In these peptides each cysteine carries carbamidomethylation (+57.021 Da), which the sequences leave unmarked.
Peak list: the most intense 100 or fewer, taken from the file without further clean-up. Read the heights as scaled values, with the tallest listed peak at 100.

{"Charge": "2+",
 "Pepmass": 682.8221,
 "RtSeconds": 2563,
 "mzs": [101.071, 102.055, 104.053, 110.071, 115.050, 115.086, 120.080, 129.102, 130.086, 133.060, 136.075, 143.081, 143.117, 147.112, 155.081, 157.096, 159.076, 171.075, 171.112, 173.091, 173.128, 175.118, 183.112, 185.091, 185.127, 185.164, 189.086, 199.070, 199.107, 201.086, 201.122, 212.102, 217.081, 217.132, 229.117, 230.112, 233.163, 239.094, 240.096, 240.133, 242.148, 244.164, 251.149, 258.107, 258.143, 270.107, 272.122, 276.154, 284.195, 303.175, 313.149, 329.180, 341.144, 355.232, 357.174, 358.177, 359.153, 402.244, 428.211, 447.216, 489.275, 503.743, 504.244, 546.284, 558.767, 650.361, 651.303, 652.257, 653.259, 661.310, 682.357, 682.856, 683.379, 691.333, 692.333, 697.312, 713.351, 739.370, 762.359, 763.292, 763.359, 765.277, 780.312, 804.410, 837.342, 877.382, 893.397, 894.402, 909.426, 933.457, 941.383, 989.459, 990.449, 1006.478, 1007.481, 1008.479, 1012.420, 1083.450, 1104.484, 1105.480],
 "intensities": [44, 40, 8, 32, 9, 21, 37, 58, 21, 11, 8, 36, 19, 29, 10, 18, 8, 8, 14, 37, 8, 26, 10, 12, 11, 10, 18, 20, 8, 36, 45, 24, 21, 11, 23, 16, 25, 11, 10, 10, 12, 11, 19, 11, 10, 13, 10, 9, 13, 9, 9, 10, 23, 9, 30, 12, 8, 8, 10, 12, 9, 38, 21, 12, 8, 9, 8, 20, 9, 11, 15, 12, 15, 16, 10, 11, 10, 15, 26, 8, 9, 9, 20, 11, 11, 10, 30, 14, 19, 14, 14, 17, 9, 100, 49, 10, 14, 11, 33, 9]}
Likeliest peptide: AASEPFTDVNGEK
Posterior probability: 99%
Modifications: none; Elemental formula: C58H89N15O23; Theoretical neutral mass: 1363.6256 Da; Explained intensity: 37%; Cleavages seen: 10 of 12; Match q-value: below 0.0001; Protein: Myoferlin (MYOF, A0A671TXH1); Position in protein: 943-955; Measured neutral mass: 1363.630 Da
Fragment ions:
147.112 y1
276.154 y2
447.216 y4
546.284 y5
661.310 y6
762.359 y7
909.426 y8
1006.478 y9
503.743 y9^2+
143.081 b2
230.112 b3
359.153 b4
129.102 y1-H2O
130.086 y1-NH3
258.143 y2-H2O
989.459 y9-NH3
212.102 b3-H2O
341.144 b4-H2O
115.086 a2
102.055 immonium E
120.080 immonium F
504.244 y9^2+ isotope
763.359 y7 isotope
1007.481 y9 isotope
1008.479 y9 2nd isotope
Looks chimeric with: VEQLLQCSEEK/2 at m/z 681.83, with b2 229.117, b3 357.174, y5 652.257, y6 780.312, y7 893.397

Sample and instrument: The specimen is from Sparus aurata. Sample conditions: material: skin mucus; treatment: repeated net-handling. Cleavage enzyme: trypsin. Which instrument? Q Exactive.